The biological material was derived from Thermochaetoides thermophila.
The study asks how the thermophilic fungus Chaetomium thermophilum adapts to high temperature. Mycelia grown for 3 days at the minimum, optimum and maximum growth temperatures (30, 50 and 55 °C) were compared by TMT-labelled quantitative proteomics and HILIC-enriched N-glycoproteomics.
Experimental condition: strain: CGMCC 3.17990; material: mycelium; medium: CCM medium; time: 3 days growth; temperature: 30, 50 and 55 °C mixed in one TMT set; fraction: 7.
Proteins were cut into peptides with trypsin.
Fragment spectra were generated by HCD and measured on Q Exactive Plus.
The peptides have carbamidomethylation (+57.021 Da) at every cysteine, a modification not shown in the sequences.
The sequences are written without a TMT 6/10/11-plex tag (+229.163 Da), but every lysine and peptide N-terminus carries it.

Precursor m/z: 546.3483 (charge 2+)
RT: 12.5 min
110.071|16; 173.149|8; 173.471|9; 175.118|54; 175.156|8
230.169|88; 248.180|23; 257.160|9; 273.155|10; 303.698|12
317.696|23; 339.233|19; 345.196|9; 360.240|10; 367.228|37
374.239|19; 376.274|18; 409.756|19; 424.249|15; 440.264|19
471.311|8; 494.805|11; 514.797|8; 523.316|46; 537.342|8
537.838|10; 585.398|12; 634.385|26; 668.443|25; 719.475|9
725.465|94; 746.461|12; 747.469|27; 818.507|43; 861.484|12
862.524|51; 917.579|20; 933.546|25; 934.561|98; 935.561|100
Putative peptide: HGPLIAVR (99%)
Modifications: only the fixed ones
Chemical formula: C47[13C]4H87N14[15N]O11
Precursor mass error: +0.6 ppm
Intensity explained: 52%
Cleavages seen: 6 of 7
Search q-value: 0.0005
What each peak is:
mz,ion
725.465,y7
230.169,cleaved tag
175.118,y1
818.507,b6
367.228,b1
747.469,b5
634.385,b4
668.443,y6
317.696,b4 2+
917.579,b7
374.239,b5 2+
339.233,a1
409.756,b6 2+
110.071,imm(H)
424.249,b2
537.838,p-NH3 2+
719.475,a5
257.160,y2-NH3
537.342,p-H2O 2+